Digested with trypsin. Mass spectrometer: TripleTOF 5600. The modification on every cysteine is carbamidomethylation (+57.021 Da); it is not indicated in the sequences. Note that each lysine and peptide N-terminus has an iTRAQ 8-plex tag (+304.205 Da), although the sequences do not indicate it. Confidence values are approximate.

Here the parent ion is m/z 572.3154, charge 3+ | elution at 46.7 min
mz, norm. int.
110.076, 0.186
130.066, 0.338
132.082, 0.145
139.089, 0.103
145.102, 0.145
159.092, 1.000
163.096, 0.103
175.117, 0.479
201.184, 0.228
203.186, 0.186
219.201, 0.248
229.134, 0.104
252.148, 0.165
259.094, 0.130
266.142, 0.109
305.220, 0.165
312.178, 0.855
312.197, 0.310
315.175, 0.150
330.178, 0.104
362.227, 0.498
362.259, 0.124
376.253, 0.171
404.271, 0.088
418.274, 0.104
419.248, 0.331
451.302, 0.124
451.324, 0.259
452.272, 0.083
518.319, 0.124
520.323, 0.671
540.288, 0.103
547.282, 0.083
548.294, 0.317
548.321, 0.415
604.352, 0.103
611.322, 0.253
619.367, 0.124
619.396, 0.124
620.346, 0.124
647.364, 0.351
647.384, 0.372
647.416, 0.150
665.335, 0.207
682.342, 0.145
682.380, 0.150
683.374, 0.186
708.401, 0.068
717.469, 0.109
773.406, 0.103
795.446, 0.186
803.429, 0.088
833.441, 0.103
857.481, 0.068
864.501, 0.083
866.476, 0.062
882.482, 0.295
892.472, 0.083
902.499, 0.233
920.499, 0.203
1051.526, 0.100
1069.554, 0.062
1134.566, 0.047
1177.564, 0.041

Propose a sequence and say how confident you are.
{"GWVWSLAALDHR": "confident, 99%"}

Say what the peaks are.
159.092: imm W, 175.117: y1+, 312.178: y2+, 362.227: b1+, 520.323: a2+, 540.288: y4+, 548.321: b2+, 611.322: y5+, 619.396: a3+, 647.384: b3+, 665.335: y6-NH3+, 795.446: y7+, 882.482: y8+, 902.499: b5-H2O+, 920.499: b5+, 1051.526: y9-NH3+

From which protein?
F-box domain-containing protein (FBXW9, A0ABI8AKB4), residues 217 to 228.